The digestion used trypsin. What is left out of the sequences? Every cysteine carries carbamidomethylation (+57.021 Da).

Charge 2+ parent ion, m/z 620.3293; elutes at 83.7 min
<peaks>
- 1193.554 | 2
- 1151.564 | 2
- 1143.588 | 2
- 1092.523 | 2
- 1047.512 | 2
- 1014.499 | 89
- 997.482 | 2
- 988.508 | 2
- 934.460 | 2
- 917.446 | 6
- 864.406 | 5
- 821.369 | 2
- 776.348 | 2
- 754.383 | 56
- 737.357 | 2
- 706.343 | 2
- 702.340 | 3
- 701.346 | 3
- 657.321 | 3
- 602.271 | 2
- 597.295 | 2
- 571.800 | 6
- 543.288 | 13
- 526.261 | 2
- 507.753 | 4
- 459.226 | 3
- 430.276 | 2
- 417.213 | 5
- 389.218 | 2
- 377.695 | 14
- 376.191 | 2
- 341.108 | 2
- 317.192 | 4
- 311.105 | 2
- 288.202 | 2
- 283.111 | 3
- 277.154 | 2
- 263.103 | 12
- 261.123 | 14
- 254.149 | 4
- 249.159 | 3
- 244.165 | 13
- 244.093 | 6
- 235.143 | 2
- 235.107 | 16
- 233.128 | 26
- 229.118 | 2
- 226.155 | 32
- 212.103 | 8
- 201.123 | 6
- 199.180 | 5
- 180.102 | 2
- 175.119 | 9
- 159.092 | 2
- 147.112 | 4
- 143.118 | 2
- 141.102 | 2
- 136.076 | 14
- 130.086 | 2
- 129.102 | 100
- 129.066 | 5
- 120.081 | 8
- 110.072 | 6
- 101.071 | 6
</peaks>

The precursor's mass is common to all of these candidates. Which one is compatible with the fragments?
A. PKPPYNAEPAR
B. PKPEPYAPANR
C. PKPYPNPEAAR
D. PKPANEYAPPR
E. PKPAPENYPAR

C (PKPYPNPEAAR).

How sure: 99%
Matched peaks: 175.119 is y1+, 317.192 is y3+, 543.288 is y5+, 754.383 is y7+, 377.695 is y7++, 917.446 is y8+, 459.226 is y8++, 1014.499 is y9+, 507.753 is y9++, 571.800 is y10++, 226.155 is b2+, 526.261 is y5-NH3+, 737.357 is y7-NH3+, 212.103 is int(PN), 233.128 is int(PY-CO), 261.123 is int(PY), 389.218 is int(KPY), 136.076 is immonium Y